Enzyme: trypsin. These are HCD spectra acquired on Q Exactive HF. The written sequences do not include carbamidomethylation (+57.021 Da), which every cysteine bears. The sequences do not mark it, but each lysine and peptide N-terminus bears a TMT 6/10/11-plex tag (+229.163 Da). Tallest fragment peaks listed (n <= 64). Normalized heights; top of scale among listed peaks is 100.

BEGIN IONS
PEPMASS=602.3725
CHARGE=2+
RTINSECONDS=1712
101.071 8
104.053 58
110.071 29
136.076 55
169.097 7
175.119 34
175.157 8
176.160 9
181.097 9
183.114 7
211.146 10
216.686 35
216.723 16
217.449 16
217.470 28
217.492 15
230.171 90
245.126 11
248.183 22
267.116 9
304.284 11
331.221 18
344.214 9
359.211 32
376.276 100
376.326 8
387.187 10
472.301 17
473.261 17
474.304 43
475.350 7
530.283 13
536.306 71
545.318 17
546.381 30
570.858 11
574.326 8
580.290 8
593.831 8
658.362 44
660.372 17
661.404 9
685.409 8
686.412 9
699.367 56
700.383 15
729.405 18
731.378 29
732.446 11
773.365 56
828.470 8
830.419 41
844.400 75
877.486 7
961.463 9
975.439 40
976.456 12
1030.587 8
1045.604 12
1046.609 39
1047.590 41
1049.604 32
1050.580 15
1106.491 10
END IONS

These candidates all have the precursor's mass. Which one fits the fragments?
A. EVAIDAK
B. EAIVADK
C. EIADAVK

EIADAVK, choice C. b and y ions that find a matching peak: 3 for A, 4 for B and 10 for C.

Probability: 99%
Matched peaks: 230.171 [cleaved tag] | 331.221 [a1] | 359.211 [b1] | 376.276 [y1] | 472.301 [b2] | 475.350 [y2] | 546.381 [y3] | 658.362 [b4] | 661.404 [y4] | 729.405 [b5] | 732.446 [y5] | 828.470 [b6]
Probably co-isolated: NEGQDAMMYCK/3 at m/z 602.29, with 536.306 [y2] | 699.367 [y3] | 773.365 [b5] | 844.400 [b6] | 975.439 [b7]